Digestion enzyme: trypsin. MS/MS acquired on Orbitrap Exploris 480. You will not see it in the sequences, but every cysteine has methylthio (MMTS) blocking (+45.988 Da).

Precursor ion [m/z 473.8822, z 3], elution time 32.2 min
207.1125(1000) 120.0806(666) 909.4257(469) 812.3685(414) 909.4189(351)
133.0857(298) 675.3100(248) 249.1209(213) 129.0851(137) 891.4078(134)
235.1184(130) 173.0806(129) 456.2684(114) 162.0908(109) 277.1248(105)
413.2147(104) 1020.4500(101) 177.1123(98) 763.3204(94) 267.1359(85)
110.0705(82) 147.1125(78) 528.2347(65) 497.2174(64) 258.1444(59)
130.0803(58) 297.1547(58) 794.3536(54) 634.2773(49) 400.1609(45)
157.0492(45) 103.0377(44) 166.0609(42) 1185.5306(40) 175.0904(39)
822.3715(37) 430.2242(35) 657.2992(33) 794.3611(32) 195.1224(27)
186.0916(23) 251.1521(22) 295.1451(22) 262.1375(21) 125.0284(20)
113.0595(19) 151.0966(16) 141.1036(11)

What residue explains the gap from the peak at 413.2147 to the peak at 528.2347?
Delta = 115.0200; match: aspartate (D) (residue mass 115.0269).

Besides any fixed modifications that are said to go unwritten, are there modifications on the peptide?
No, nothing to report.

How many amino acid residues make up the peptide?
11 residues.

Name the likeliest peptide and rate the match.
SFFEPHFDHEK 99%

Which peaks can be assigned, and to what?
207.11,y3^2
120.08,Imm-F
812.37,y6
909.42,y7
675.31,y5
891.41,y7-H2O
235.12,internal PH
413.21,y3
1020.45,y8-H2O
763.32,internal PHFDHE
110.07,Imm-H
147.11,y1
528.23,y4
497.22,internal PHFD
258.14,y2-H2O
634.28,internal PHFDH
400.16,internal HFD
1185.53,y9
657.30,y5-H2O
794.36,y6-H2O
295.15,internal FF

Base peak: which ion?
Assignment for m/z 207.1125: y3^2, i.e. the last 3 residues (HEK), charge 2+.

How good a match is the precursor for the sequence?
Computed m/z 473.8824, giving -0.5 ppm error.